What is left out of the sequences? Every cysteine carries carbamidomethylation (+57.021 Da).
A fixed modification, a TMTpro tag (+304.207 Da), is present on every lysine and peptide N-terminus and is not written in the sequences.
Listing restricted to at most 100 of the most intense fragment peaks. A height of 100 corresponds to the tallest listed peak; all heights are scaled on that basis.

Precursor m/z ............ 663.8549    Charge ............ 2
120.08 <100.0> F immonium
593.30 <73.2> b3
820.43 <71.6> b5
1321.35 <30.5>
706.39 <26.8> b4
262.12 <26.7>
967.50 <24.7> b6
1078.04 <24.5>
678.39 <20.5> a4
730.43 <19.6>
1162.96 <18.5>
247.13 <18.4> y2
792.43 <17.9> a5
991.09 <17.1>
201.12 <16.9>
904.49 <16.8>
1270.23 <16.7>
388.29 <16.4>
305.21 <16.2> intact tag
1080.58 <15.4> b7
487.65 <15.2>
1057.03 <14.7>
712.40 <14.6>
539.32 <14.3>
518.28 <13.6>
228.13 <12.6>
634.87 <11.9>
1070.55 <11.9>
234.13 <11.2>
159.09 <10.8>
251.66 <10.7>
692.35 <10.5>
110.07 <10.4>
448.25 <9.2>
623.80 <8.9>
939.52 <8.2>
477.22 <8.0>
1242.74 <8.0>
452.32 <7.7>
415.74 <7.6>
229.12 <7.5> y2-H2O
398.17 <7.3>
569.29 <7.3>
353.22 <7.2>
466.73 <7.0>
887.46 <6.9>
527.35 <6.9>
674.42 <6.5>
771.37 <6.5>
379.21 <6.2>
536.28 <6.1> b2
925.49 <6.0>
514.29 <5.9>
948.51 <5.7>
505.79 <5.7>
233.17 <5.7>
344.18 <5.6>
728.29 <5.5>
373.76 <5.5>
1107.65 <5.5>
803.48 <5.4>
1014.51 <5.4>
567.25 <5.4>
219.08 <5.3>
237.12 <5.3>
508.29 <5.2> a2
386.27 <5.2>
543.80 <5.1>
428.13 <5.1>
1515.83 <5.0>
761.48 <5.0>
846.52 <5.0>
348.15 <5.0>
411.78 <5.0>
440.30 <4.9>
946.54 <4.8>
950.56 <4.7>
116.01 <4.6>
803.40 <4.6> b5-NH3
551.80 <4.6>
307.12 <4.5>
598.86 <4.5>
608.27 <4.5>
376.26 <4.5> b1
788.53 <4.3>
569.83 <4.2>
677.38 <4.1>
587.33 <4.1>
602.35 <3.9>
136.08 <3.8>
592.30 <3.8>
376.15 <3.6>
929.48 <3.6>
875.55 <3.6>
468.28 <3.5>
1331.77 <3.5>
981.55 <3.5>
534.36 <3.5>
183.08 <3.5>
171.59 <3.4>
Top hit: ACGLNFIDL
Estimated probability: 99%
Modifications: only the fixed ones; Formula: C53[13C]7H96N12[15N]2O17S; Monoisotopic mass: 1325.6974 Da; Precursor error: -1.6 ppm; Intensity explained: 37%; Bond coverage: 7 of 8; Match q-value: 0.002; Measured neutral mass: 1325.695 Da; Specificity: one end was not made by the enzyme

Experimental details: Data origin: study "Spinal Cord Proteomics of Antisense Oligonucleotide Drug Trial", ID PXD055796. The biological material was derived from Homo sapiens. Recorded for this sample: run type: fraction series; material: spinal cord tissue; extract: high-pH reversed-phase peptide fraction; fraction: 23. Protein digestion was performed with trypsin. How were the spectra acquired? On Orbitrap Astral, using HCD.